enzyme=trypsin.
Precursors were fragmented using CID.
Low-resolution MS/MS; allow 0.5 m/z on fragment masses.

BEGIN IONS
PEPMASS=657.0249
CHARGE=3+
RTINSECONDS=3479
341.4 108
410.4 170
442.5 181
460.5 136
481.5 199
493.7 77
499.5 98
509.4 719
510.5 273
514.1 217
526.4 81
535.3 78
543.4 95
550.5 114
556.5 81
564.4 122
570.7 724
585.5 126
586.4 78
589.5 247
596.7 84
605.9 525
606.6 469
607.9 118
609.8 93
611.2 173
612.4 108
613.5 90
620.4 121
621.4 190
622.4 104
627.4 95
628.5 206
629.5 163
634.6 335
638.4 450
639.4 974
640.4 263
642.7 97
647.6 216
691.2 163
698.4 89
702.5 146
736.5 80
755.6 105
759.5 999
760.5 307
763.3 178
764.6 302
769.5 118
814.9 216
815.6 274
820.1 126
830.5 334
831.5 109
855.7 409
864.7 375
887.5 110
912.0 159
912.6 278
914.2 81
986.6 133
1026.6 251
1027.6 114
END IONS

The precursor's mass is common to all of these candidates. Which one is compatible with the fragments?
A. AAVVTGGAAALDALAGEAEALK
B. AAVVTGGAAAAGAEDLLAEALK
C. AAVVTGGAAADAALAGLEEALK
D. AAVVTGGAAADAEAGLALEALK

The peptide is AAVVTGGAAADAALAGLEEALK (C). Matching the b and y ions to the spectrum gives 12 for A, 12 for B, 18 for C and 13 for D.

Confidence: 0.99
Fragment annotation: 460.5 = y4+; 589.5 = y5+; 702.5 = y6+; 759.5 = y7+; 830.5 = y8+; 543.4 = y11++; 764.6 = y17++; 814.9 = y18++; 864.7 = y19++; 914.2 = y20++; 499.5 = b6+; 556.5 = b7+; 627.4 = b8+; 698.4 = b9+; 769.5 = b10+; 1026.6 = b13+; 514.1 = b13++; 570.7 = b14++; 605.9 = b15++; 634.6 = b16++; 691.2 = b17++; 820.1 = b19++; 855.7 = b20++; 912.0 = b21++; 755.6 = b18++ or y17-H2O++; 760.5 = y7+ isotope; 831.5 = y8+ isotope; 1027.6 = b13+ isotope